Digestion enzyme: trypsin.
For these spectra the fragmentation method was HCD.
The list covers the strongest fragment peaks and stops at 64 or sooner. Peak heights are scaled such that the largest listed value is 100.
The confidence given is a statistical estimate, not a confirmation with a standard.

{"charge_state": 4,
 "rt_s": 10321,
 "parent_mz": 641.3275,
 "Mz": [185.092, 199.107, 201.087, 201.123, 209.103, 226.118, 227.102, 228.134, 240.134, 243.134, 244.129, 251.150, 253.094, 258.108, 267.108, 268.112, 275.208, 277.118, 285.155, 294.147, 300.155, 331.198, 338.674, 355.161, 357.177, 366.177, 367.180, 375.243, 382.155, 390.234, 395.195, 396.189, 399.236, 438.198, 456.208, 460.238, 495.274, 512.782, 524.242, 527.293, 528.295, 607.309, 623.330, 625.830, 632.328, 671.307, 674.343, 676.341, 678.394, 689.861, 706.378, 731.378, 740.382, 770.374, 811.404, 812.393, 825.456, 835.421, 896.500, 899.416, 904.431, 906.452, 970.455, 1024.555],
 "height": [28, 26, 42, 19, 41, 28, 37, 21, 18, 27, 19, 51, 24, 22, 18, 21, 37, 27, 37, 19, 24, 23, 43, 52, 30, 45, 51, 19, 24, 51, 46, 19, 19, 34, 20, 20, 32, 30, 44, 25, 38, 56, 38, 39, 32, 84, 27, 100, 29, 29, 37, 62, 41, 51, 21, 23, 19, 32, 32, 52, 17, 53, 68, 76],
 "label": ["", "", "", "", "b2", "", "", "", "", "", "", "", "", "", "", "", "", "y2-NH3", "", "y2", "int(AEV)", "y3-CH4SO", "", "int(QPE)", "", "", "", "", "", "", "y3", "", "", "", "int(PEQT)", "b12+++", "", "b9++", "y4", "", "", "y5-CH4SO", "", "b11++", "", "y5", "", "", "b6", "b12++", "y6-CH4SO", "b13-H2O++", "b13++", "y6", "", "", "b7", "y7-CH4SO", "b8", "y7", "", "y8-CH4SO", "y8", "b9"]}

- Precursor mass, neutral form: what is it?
  2561.281 Da. Working: subtract the proton mass 1.00728 from the m/z, then multiply by 4.

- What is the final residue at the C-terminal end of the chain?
  Lysine [K].

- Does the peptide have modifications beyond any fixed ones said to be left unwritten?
  Yes, namely oxidation on M21.

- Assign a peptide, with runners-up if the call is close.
  AHKDLIFAQPEQTLAEVFETM(ox)K, 0.99

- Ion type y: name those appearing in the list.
  y2, y3, y4, y5, y6, y7 and y8.